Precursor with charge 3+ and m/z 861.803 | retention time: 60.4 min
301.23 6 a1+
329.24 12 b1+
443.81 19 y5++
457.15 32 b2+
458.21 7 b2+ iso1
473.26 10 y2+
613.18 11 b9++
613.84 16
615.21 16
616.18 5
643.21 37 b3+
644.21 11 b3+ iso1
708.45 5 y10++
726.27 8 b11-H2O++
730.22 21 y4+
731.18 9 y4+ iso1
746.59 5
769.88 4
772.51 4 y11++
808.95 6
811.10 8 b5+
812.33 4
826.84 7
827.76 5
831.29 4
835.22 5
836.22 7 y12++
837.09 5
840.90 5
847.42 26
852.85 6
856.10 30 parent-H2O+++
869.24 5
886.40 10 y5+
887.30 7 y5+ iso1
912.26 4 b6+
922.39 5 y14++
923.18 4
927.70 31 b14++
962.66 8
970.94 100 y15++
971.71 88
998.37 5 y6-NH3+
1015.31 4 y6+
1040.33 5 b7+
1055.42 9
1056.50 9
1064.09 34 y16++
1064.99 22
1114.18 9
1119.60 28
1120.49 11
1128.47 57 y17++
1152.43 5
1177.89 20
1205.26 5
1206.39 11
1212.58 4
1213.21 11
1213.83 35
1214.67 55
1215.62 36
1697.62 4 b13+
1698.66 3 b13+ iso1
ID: [TMT6plex]-VQWPATQQGMLVERPC[Carbamidomethyl]PK[TMT6plex]
Confidence in the match: 99%
Modified residues: a TMT 6/10/11-plex tag on the N-terminus, carbamidomethylation on C16 and a TMT 6/10/11-plex tag on K18
Elemental formula: C109[13C]8H189N29[15N]2O30S2
Theoretical neutral mass: 2582.3867 Da
Backbone bonds with an ion: 13 of 17
Protein match: Adhesion G protein-coupled receptor L1 (Adgrl1, Q80TR1)
Location: 483-500
Order not shown by the fragments: M10-V12, P15-C16, P17-K18

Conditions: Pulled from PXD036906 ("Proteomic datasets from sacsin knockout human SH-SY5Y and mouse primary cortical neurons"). Source organism: Mus musculus. Lysates acetone precipitated, reduced, alkylated, trypsin digested, TMT labelled and mixed, high pH reversed-phase fractionated into 24 concatenated fractions; nanoLC C18 on Orbitrap Fusion Lumos in SPS-MS3 mode. Proteins were digested with trypsin. Fragmentation technique: CID. Fragments were measured at unit resolution, so match them within 0.5 m/z.